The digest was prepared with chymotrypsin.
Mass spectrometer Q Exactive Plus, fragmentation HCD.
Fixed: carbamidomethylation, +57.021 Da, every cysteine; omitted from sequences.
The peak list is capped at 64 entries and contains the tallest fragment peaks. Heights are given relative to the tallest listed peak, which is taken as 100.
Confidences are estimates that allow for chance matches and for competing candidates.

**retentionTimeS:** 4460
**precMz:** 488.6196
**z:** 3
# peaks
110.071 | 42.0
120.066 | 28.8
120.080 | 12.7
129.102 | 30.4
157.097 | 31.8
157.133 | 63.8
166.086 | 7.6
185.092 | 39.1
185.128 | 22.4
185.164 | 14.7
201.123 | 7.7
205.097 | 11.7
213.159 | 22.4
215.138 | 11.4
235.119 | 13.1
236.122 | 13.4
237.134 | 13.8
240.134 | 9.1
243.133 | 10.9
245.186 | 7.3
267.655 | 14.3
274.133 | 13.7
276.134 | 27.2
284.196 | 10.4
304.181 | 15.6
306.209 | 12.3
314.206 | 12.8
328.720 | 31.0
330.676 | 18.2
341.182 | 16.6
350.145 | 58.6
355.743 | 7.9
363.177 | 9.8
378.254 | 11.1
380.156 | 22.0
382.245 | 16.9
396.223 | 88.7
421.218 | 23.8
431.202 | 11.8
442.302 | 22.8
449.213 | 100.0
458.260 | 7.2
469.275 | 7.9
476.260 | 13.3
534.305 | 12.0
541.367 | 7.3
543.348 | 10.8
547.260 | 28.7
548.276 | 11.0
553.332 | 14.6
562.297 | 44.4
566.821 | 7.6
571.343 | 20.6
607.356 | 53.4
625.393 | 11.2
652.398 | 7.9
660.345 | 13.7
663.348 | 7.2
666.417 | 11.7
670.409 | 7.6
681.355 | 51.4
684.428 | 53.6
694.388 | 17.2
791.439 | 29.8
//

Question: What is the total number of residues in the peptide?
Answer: Its length is 13 residues.

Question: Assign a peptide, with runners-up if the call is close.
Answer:
- IEKSLLVPDHVIT (prob. 0.99)

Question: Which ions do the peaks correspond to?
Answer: immonium H (110.071) | y1 (120.066) | a2 (215.138) | b2 (243.133) | y3-H2O (314.206) | y6²⁺ (341.182) | PDH internal (350.145) | KSLL internal (442.302) | VPDH internal (449.213) | b4 (458.260) | y4 (469.275) | a5 (543.348) | b5-H2O (553.332) | PDHVI internal (562.297) | b10²⁺ (566.821) | b5 (571.343) | y6-H2O (663.348) | b6-H2O (666.417) | y6 (681.355) | b6 (684.428)

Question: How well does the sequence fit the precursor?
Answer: Referenced to the computed m/z of 488.6205, the error is -1.7 ppm.

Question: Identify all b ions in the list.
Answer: b2, b4, b5, b6 and b10.

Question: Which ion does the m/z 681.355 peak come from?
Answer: The ion observed at m/z 681.355 is y6. It represents the last 6 residues (PDHVIT), charge 1+.

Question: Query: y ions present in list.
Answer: y1, y4 and y6.